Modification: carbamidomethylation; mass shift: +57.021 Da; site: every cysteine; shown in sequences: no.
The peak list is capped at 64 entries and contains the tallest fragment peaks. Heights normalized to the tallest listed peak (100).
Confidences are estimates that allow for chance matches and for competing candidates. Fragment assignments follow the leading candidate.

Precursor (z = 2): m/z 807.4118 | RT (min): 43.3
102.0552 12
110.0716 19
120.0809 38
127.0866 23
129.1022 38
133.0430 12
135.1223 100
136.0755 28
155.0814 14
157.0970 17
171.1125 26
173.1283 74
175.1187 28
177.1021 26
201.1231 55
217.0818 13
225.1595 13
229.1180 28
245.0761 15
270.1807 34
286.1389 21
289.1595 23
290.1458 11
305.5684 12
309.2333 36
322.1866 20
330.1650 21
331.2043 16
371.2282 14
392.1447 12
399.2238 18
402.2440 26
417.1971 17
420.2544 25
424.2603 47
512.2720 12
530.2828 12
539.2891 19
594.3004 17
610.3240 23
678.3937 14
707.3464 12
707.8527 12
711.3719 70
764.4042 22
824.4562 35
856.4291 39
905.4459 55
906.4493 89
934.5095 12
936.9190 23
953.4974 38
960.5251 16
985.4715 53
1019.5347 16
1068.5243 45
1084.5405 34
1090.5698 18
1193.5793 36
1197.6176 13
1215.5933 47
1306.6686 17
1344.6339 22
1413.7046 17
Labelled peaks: 175.1187 is y1 +R | 322.1866 is y2 +F | 856.4291 is y7 | 985.4715 is y8 +E | 1084.5405 is y9 +V | 1197.6176 is y10 +L | 1413.7046 is y12 +TD | 707.3464 is y12²⁺ | 201.1231 is b2 +TV | 417.1971 is b4 +TD | 530.2828 is b5 +L | 512.2720 is b5-H2O | 173.1283 is a2 | 286.1389 is int VEG | 330.1650 is int TDL | 399.2238 is int LVEG | 102.0552 is Imm-E | 120.0809 is Imm-F | 136.0755 is Imm-Y | 707.8527 is y12²⁺+i
Best candidate: TVTDLVEGGKYEFR, 99%
Molecular formula: C72H112N18O24; Mass error: -0.4 ppm; Share of listed intensity explained: 30%; Backbone bonds with an ion: 7 of 13; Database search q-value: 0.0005; Source protein: Titin (Ttn, A2ASS6); Neutral mass: 1612.809 Da; Termini: one end was not made by the enzyme; Order not fixed by the main ion series: T1-V2, T3-D4, G8-E12

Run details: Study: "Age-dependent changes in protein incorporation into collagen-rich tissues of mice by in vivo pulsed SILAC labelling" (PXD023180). Sample from Mus musculus. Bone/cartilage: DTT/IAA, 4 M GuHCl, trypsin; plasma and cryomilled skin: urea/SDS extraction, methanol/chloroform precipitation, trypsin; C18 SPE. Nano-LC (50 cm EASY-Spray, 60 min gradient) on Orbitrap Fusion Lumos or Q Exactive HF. Protein digestion was performed with trypsin. Peptide fragmentation: HCD.